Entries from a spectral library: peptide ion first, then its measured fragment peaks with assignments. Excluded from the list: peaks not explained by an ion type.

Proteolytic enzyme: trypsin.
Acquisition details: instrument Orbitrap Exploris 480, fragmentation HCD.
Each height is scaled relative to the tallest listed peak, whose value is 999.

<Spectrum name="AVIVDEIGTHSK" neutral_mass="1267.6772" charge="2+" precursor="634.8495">
<productMz>110.072 129.103 143.119 147.115 171.113 284.199 529.272 642.357 886.427 985.500 1098.590</productMz>
<relInt>222 999 535 156 604 341 308 225 795 774 499</relInt>
<ion>"imm(H)" "y1-H2O" "a2" "y1" "b2" "b3" "y5" "y6" "y8" "y9" "y10"</ion>
</Spectrum>
Certainty: 0.99

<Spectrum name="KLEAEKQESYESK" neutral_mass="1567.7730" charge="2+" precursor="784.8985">
<productMz>101.108 129.103 130.087 147.114 216.135 234.145 242.187 345.178 353.224 363.190 371.231 526.251 571.311 599.782 613.290 655.307 664.308 668.328 699.409 711.849 720.848 742.332 775.896 776.388 809.459 852.387 853.363 870.396 956.515 998.476 1043.548 1127.533 1198.557 1206.598 1309.589 1310.579 1318.631 1327.602 1335.648 1422.697 1440.702</productMz>
<relInt>186 999 105 185 125 824 163 158 101 179 181 185 297 84 260 210 391 123 206 181 583 191 547 978 159 124 97 311 183 450 109 214 611 196 98 105 84 505 492 135 360</relInt>
<ion>"a1" "y1-H2O" "y1-NH3" "y1" "y2-H2O" "y2" "b2" "y3-H2O" "b3-H2O" "y3" "b3" "y4" "b5" "y10^2" "y5" "y11-H2O^2" "y11^2" "b11^2" "b6" "b12^2" "y12^2" "y6" "p-H2O^2" "p-NH3^2" "b7-H2O" "y7-H2O" "y7-NH3" "y7" "b8" "y8" "b9" "y9" "y10" "b10" "y11-H2O" "y11-NH3" "b11-NH3" "y11" "b11" "b12" "y12"</ion>
</Spectrum>
Certainty: 0.99